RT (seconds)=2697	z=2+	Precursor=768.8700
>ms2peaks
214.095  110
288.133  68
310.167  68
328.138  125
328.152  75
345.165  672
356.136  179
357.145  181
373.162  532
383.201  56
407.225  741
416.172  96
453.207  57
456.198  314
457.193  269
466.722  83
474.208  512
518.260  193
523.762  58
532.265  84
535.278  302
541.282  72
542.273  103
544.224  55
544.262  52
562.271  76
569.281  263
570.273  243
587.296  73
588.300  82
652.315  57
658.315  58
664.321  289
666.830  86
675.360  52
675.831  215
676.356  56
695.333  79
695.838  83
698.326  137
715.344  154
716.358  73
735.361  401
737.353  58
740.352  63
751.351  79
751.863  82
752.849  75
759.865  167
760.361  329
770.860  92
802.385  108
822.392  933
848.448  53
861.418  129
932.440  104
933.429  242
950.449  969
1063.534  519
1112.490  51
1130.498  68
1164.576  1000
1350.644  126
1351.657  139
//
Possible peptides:
#1 WWTIQSAEQPYK (confidence 99%)
Formula: C73H101N17O20; Monoisotopic mass: 1535.7409 Da; Mass error: -10.0 ppm; Cleavages seen: 10 of 11
Labelled peaks:
* 288.133 = WT internal
* 310.167 = y2+
* 345.165 = a2+
* 373.162 = b2+
* 407.225 = y3+
* 416.172 = QSAE internal
* 456.198 = b3-H2O+
* 466.722 = y8-H2O++
* 474.208 = b3+
* 518.260 = y4-NH3+
* 523.762 = y9-NH3++
* 532.265 = y9++
* 535.278 = y4+
* 569.281 = b4-H2O+
* 587.296 = b4+
* 664.321 = y5+
* 666.830 = y11-H2O++
* 675.831 = y11++
* 698.326 = b5-NH3+
* 715.344 = b5+
* 735.361 = y6+
* 759.865 = precursor-H2O++
* 760.361 = precursor-NH3++
* 802.385 = b6+
* 822.392 = y7+
* 932.440 = y8-H2O+
* 933.429 = y8-NH3+
* 950.449 = y8+
* 1063.534 = y9+
* 1112.490 = b9-H2O+
* 1130.498 = b9+
* 1164.576 = y10+
* 1350.644 = y11+
* 1351.657 = y11+ isotope

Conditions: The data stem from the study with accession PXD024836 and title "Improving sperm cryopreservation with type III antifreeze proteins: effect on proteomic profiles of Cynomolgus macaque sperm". Recorded for this sample: organism: Macaca fascicularis; material: sperm. Digest: trypsin. What were the spectra measured on? timsTOF Pro.